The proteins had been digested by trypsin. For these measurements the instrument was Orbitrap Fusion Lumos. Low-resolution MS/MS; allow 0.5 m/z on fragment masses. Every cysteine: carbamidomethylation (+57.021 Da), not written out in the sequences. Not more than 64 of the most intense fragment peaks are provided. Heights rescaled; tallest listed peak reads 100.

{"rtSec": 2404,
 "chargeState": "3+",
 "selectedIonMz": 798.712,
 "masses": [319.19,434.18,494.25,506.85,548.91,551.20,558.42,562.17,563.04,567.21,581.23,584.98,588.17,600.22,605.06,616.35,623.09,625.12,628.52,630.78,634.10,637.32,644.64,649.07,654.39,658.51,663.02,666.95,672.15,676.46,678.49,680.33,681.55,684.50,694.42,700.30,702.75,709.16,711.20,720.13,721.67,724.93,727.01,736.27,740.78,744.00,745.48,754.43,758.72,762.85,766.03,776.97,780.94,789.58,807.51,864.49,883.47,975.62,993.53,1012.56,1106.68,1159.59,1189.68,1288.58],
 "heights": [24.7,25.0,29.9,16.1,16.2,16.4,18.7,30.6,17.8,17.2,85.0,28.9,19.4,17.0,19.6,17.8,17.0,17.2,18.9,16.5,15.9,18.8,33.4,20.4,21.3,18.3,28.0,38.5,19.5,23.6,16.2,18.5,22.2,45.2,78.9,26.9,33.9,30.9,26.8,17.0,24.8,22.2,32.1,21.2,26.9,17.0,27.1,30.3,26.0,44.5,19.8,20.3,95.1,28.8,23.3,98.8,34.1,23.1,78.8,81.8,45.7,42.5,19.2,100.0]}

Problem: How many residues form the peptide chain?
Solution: Its length is 21 residues.

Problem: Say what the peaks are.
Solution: y3 319.19, y4 434.18, y5 581.23, y6 694.42, y7 807.51, y8 864.49, y9 993.53, y10 1106.68, b5 494.25, b7 754.43, b8 883.47, b9 1012.56, b9^2+ 506.85, b10 1159.59, b11 1288.58, b11^2+ 644.64, b13^2+ 766.03

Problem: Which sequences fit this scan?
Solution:
- AVDHAPYEEFEIEGLLFDSGR, high, 99%

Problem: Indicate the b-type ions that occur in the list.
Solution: b5, b7, b8, b9, b10, b11 and b13.

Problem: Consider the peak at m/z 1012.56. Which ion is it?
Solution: m/z 1012.56: b9, the first 9 residues (AVDHAPYEE), charge 1+.

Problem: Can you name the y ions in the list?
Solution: y3, y4, y5, y6, y7, y8, y9 and y10.

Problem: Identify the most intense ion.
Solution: m/z 1288.58 corresponds to b11, i.e. the first 11 residues (AVDHAPYEEFE), charge 1+.